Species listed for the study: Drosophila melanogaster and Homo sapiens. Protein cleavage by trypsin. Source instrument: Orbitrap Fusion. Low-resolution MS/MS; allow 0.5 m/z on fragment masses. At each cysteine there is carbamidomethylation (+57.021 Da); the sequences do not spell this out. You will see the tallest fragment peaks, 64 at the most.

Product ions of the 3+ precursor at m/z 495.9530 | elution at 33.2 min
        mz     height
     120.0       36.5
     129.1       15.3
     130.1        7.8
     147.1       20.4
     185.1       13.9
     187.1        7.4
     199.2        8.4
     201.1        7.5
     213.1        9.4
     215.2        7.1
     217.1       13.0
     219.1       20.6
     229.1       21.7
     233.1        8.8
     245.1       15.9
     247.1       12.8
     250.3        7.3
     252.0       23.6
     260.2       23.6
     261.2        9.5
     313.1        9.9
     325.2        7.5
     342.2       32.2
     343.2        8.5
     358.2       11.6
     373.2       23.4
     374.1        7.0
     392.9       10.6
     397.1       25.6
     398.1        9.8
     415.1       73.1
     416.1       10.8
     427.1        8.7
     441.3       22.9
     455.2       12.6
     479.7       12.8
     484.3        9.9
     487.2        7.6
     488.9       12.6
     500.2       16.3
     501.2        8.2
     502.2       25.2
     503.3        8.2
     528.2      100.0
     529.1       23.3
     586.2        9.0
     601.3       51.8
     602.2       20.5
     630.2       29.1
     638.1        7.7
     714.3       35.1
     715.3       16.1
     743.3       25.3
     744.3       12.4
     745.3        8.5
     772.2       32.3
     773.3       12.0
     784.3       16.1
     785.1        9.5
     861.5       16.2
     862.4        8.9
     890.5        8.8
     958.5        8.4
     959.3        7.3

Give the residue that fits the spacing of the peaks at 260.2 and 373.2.
The difference is 113.0, which corresponds to leucine or isoleucine (L/I), residue mass 113.1.

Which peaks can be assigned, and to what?
147.1: y1 +K
260.2: y2 +L
373.2: y3 +L
187.1: y3²⁺
502.2: y4 +E
601.3: y5 +V
714.3: y6 +I
358.2: y6²⁺
861.5: y7 +F
958.5: y8 +P
479.7: y8²⁺
252.0: b2 +HN
415.1: b3 +Y
528.2: b4 +L
313.1: b5²⁺ +P
772.2: b6 +F
397.1: b3-H2O
500.2: a4
120.0: imm. F
374.1: y3+i
416.1: b3+i
503.3: y4+i
529.1: b4+i
602.2: y5+i
715.3: y6+i
773.3: b6+i
862.4: y7+i

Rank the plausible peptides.
HNYLPFIVELLK, firm

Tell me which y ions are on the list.
y1, y2, y3, y4, y5, y6, y7 and y8.

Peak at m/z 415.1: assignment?
The signal at m/z 415.1 is annotated b3: the first 3 residues (HNY), charge 1+.

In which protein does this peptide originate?
Ubiquitin carboxyl-terminal hydrolase (CG1950, C0ML08, Drosophila melanogaster), residues 295 to 306; number of other genes with the same peptide: 2.

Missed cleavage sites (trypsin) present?
Zero.